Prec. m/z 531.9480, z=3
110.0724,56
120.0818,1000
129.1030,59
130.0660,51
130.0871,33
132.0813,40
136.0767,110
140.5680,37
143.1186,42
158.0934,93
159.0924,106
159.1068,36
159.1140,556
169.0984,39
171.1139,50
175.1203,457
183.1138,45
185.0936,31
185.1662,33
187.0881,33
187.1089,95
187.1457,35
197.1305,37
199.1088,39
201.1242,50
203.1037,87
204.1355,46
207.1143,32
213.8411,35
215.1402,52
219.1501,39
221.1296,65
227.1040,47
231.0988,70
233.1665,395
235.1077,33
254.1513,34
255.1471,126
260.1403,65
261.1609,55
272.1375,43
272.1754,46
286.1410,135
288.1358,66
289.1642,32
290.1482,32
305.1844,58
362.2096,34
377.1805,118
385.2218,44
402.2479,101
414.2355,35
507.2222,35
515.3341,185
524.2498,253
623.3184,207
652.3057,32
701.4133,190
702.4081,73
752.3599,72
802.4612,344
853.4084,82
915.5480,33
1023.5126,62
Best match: SVLGDVGITEVFSDR
ID confidence: near certain, 99%
PTMs: none; Precursor error: +11.0 ppm; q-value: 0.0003; Species: Bos taurus; Neutral mass: 1592.822 Da
Peaks accounted for: F immonium at 120.0818 | int. LG-CO at 143.1186 | y1-NH3 at 158.0934 | a2 at 159.1140 | b2-H2O at 169.0984 | int. LG at 171.1139 | y1 at 175.1203 | b2 at 187.1089 | int. IT-CO at 187.1457 | int. IT-H2O at 197.1305 | int. TE-CO at 203.1037 | int. FS-CO at 207.1143 | int. IT at 215.1402 | int. TE at 231.0988 | int. FS at 235.1077 | y2-H2O at 272.1375 | int. LGD at 286.1410 | y2 at 290.1482 | y3 at 377.1805 | y4-NH3 at 507.2222 | y4 at 524.2498 | y5 at 623.3184 | y6 at 752.3599 | y7 at 853.4084 | y9 at 1023.5126

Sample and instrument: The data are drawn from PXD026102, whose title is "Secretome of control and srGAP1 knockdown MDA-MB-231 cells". The material is from Homo sapiens. Sample details: strain: MDA-MB-231; material: conditioned medium (secretome); health: breast cancer; time: 48 h conditioning. The protein sample was treated with trypsin for digestion. Instrument used: Q Exactive HF.